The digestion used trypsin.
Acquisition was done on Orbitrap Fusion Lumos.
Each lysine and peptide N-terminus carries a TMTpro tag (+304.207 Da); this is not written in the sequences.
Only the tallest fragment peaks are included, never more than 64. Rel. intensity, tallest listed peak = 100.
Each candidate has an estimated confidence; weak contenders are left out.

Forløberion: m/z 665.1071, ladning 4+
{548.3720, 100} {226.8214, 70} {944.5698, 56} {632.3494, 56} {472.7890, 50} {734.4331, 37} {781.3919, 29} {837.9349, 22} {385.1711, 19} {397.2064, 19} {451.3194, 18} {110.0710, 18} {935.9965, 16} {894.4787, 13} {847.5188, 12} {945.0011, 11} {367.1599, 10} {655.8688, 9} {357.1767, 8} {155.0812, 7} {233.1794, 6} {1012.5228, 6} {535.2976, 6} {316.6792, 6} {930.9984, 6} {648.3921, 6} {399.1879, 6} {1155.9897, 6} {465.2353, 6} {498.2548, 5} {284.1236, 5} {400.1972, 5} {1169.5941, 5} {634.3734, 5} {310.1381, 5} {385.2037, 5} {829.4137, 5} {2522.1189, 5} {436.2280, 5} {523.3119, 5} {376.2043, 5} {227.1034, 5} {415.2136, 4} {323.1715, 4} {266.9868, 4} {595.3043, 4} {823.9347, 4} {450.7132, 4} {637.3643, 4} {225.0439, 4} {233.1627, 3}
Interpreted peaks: y3+ (436.2280); y4+ (535.2976); y5+ (632.3494); y5++ (316.6792); y6++ (385.2037); y17++ (1012.5228); b3+ (634.3734); b11++ (781.3919); b12++ (837.9349); b13++ (894.4787); b14++ (945.0011); b12-NH3++ (829.4137); b14-H2O++ (935.9965); immonium H (110.0710)
Possible identities:
#1 SIQ(+0.98)PAMLRDDEILTHPVFNR 0.85
Mods: deamidation on Q3; Formula: C111[13C]7H190N30[15N]2O35S; Theoretical neutral mass: 2656.3968 Da; Mass error: +1.0 ppm; Bonds covered: 8 of 19; Precursor neutral mass: 2656.399 Da